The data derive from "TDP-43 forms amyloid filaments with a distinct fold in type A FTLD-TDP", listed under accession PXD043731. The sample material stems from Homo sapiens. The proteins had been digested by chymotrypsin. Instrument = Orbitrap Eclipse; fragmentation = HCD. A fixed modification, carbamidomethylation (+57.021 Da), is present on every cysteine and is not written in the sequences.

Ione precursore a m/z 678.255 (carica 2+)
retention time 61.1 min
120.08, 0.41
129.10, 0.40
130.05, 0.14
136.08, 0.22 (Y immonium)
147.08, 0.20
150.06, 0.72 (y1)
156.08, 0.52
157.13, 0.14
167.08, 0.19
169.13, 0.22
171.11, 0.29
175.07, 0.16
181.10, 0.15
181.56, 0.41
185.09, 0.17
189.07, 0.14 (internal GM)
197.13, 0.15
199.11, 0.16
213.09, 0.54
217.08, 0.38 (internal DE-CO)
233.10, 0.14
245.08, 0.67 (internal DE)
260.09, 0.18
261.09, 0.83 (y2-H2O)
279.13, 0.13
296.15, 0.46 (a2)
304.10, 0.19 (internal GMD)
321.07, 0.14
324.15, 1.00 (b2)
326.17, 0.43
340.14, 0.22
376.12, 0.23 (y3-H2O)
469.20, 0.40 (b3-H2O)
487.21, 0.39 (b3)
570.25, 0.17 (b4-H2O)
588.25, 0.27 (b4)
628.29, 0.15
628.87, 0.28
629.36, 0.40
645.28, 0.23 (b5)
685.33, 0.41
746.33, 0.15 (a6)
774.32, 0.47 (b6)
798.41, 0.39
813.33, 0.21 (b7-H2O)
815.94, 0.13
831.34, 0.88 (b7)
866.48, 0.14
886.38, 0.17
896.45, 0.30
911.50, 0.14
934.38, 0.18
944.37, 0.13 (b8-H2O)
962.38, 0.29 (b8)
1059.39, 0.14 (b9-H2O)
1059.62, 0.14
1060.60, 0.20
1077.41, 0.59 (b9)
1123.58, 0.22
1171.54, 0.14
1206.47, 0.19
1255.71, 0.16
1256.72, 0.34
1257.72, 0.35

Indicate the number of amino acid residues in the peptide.
The peptide has 11 residues.

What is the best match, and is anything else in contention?
HWYTGEGMDEM
Est. probability: 0.99

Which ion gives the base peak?
The ion at m/z 324.15 is b2, corresponding to the first 2 residues (HW), charge 1+.

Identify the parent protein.
Tubulin beta-3 chain (TUBB3, Q13509), residues 396 to 406; number of other genes with the same peptide: 7.

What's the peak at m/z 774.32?
m/z 774.32 is labelled b6, which refers to the first 6 residues (HWYTGE), charge 1+.